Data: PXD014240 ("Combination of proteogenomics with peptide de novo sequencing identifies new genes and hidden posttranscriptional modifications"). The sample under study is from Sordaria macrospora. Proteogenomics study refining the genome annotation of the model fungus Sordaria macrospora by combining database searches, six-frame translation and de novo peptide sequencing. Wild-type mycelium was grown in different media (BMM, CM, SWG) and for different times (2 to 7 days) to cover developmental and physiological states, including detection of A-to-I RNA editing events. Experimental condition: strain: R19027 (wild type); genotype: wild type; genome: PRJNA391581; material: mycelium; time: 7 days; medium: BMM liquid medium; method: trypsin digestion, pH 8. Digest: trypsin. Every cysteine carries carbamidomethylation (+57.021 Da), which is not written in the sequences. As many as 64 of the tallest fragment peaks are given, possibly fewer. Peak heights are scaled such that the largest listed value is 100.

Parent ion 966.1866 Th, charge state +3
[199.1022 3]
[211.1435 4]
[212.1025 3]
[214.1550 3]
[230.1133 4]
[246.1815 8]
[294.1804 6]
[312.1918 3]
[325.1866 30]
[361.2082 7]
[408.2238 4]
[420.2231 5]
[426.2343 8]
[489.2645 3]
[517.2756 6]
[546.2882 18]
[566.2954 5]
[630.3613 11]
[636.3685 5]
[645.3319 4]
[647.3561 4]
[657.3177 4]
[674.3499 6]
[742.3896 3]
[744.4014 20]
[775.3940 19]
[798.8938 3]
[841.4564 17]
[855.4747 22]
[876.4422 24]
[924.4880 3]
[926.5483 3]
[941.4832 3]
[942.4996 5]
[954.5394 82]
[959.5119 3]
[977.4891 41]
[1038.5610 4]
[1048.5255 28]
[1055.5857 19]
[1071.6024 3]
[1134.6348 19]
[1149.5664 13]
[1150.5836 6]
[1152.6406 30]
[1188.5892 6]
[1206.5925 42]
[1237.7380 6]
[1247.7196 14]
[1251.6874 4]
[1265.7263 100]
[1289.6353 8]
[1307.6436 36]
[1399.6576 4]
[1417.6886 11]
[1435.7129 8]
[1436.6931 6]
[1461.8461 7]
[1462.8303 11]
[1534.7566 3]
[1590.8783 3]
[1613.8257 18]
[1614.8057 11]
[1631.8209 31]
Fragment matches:
246.1815	y2 +VK
361.2082	y3 +D
489.2645	y4 +Q
546.2882	y5 +G
674.3499	y6 +Q
775.3940	y7 +T
876.4422	y8 +T
977.4891	y9 +T
1048.5255	y10 +A
1149.5664	y11 +T
1206.5925	y12 +G
1307.6436	y13 +T
1435.7129	y14 +Q
1534.7566	y15 +V
1631.8209	y16 +P
211.1435	b2 +IP
630.3613	b6
855.4747	b9 +PGA
954.5394	b10 +V
1152.6406	b12 +PT
1265.7263	b13 +L
1461.8461	b15 +PV
657.3177	y6-NH3
1188.5892	y12-H2O
1289.6353	y13-H2O
1417.6886	y14-H2O
1613.8257	y16-H2O
1614.8057	y16-NH3
1134.6348	b12-H2O
1247.7196	b13-H2O
926.5483	a10
1237.7380	a13
212.1025	QT-H2O internal
230.1133	QT internal
294.1804	PTL-H2O internal
312.1918	PTL internal
325.1866	PVQ internal
420.2231	PPPQ internal
426.2343	PVQT internal
517.2756	PPPPQ internal
636.3685	PTLPVQ internal
ID: IPPPPQPGAVPTLPVQTGTATTTQGQDVK (very high)
PTMs: none
Molecular formula: C128H210N34O42
Monoisotopic mass: 2895.5342 Da
Precursor error: +1.3 ppm
Source protein: Uncharacterized protein (SMACR_07085, A0A8S8ZKU5)
Protein positions: 65-93
Measured neutral mass: 2895.538 Da